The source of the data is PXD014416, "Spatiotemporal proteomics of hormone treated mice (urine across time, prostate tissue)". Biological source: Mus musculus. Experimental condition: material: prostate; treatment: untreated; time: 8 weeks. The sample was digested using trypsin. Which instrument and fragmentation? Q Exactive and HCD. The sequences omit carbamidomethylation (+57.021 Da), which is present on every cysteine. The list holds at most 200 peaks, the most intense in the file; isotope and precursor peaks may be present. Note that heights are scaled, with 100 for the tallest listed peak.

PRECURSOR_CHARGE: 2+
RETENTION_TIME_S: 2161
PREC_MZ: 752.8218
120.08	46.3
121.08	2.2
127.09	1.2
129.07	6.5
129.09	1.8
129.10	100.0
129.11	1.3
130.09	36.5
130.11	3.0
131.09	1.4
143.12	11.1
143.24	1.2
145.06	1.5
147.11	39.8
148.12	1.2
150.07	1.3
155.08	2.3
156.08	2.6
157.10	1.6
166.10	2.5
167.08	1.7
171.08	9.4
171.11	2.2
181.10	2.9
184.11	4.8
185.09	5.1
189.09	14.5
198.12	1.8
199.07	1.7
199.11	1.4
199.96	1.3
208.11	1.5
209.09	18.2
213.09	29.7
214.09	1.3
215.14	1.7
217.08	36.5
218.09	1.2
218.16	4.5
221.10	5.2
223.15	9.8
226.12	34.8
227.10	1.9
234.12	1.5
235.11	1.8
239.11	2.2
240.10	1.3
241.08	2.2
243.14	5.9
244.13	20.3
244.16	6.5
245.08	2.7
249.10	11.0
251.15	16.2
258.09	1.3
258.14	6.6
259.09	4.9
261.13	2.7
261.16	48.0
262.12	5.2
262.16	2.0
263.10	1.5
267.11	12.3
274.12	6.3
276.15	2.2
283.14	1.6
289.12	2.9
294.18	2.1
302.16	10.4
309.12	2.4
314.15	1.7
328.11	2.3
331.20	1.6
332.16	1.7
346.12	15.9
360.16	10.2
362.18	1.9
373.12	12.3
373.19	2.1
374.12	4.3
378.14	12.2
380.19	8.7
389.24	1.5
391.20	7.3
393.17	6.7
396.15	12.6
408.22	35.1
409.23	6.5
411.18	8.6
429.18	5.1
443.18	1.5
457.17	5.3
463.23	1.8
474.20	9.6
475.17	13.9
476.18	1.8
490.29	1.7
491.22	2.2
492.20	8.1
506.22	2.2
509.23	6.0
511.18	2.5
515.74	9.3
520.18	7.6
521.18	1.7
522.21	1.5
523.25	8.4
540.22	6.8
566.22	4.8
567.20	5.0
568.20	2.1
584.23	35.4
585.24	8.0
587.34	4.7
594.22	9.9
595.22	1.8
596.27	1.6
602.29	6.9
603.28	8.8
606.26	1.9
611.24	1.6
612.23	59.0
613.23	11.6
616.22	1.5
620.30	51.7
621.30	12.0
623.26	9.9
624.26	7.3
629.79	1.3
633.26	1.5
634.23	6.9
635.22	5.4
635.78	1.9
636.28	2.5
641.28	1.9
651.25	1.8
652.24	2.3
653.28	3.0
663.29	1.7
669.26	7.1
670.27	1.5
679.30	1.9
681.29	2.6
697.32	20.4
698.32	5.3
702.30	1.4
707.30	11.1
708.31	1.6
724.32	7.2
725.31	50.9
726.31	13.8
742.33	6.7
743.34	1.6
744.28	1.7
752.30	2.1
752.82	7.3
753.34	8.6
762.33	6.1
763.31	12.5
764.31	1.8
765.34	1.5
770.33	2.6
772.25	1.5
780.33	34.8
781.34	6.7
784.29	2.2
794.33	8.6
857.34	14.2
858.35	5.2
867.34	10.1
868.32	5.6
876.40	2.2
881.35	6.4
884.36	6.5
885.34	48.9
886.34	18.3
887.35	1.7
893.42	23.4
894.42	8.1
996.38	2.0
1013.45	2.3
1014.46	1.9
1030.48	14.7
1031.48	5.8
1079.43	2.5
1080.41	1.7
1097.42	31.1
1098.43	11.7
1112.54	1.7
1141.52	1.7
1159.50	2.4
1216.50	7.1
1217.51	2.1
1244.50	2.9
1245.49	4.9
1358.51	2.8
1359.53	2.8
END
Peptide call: TDEQ[+0.9840]HLCPDFNK - 99%
Modifications: deamidation on Q4; Chemical formula: C63H93N17O24S; Intensity explained: 74%; Cleavages seen: 11 of 11; Protein: Mucin-2 (Fcgbpl1, E9PVG8); Protein positions: 626-637; Species: Mus musculus; Neutral mass: 1503.629 Da
Identified fragments:
m/z 147.11: y1
m/z 261.16: y2
m/z 408.22: y3
m/z 523.25: y4
m/z 620.30: y5
m/z 780.33: y6
m/z 893.42: y7
m/z 1030.48: y8
m/z 515.74: y8 2+
m/z 702.30: y11 2+
m/z 217.08: b2
m/z 346.12: b3
m/z 612.23: b5
m/z 725.31: b6
m/z 885.34: b7
m/z 443.18: b7 2+
m/z 1097.42: b9
m/z 1244.50: b10
m/z 129.10: y1-H2O
m/z 130.09: y1-NH3
m/z 243.14: y2-H2O
m/z 244.13: y2-NH3
m/z 391.20: y3-NH3
m/z 506.22: y4-NH3
m/z 602.29: y5-H2O
m/z 603.28: y5-NH3
m/z 762.33: y6-H2O
m/z 763.31: y6-NH3
m/z 876.40: y7-NH3
m/z 1013.45: y8-NH3
m/z 1141.52: y9-H2O
m/z 635.78: y10-H2O 2+
m/z 636.28: y10-NH3 2+
m/z 199.07: b2-H2O
m/z 328.11: b3-H2O
m/z 594.22: b5-H2O
m/z 707.30: b6-H2O
m/z 867.34: b7-H2O
m/z 189.09: a2
m/z 584.23: a5
m/z 697.32: a6
m/z 857.34: a7
m/z 752.82: prec 2+
m/z 185.09: PD-CO internal
m/z 213.09: PD internal
m/z 223.15: HL-CO internal
m/z 234.12: FN-CO internal
m/z 235.11: DF-CO internal
m/z 239.11: Q[+0.9840]H-CO internal
m/z 241.08: EQ[+0.9840]-H2O internal
m/z 245.08: DE internal
m/z 251.15: HL internal
m/z 258.09: CP internal
m/z 259.09: EQ[+0.9840] internal
m/z 262.12: FN internal
m/z 263.10: DF internal
m/z 267.11: Q[+0.9840]H internal
m/z 274.12: LC internal
m/z 373.12: CPD internal
m/z 374.12: DEQ[+0.9840] internal
m/z 378.14: EQ[+0.9840]H-H2O internal
m/z 380.19: Q[+0.9840]HL internal
m/z 396.15: EQ[+0.9840]H internal
m/z 411.18: HLC internal
m/z 474.20: PDFN internal
m/z 509.23: EQ[+0.9840]HL internal
m/z 511.18: DEQ[+0.9840]H internal
m/z 520.18: CPDF internal
m/z 120.08: imm F
m/z 121.08: imm F isotope
m/z 130.11: y1-H2O isotope
m/z 131.09: y1-NH3 isotope
m/z 148.12: y1 isotope
m/z 214.09: PD internal isotope
m/z 218.09: b2 isotope
m/z 262.16: y2 isotope
m/z 409.23: y3 isotope
m/z 595.22: b5-H2O isotope
m/z 613.23: b5 isotope
m/z 621.30: y5 isotope
m/z 698.32: a6 isotope
m/z 708.31: b6-H2O isotope
m/z 726.31: b6 isotope
m/z 764.31: y6-NH3 isotope
m/z 781.34: y6 isotope
m/z 858.35: a7 isotope
m/z 886.34: b7 isotope
m/z 887.35: b7 2nd isotope
m/z 894.42: y7 isotope
m/z 1031.48: y8 isotope
m/z 1098.43: b9 isotope